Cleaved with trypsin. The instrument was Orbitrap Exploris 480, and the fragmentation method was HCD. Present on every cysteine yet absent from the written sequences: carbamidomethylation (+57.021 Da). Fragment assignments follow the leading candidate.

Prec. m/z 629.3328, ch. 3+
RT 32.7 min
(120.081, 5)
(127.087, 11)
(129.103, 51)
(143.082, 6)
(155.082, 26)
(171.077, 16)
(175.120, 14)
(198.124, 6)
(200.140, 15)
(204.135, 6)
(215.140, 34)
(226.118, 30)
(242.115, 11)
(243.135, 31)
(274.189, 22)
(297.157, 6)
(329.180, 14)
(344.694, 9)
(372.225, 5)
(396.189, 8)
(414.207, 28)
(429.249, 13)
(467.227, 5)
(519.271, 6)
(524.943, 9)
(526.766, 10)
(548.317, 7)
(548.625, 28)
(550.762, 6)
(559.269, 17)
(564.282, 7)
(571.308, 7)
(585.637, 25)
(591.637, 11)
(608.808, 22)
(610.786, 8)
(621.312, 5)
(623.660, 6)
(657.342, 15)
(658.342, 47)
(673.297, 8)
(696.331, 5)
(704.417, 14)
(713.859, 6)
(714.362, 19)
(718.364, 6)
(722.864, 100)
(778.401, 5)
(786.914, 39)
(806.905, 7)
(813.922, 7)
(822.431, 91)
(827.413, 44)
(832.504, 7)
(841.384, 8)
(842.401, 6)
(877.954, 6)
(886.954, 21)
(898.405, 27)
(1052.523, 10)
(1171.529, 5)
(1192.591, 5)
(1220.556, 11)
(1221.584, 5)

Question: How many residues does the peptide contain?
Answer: Length: 15 residues.

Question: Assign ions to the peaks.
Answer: 175.12 [y1], 274.19 [y2], 344.69 [y5++], 559.27 [y8++], 608.81 [y9++], 658.34 [y10++], 722.86 [y11++], 786.91 [y12++], 524.94 [y12+++], 822.43 [y13++], 548.63 [y13+++], 886.95 [y14++], 591.64 [y14+++], 243.14 [b2], 571.31 [b5], 806.91 [b13++], 550.76 [y8-NH3++], 713.86 [y11-H2O++], 778.40 [y12-NH3++], 813.92 [y13-NH3++], 877.95 [y14-H2O++], 215.14 [a2], 623.66 [precursor-NH3+++], 200.14 [AK internal]

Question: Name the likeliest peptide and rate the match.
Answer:
  LEAKEVVHYEEREVR (0.99)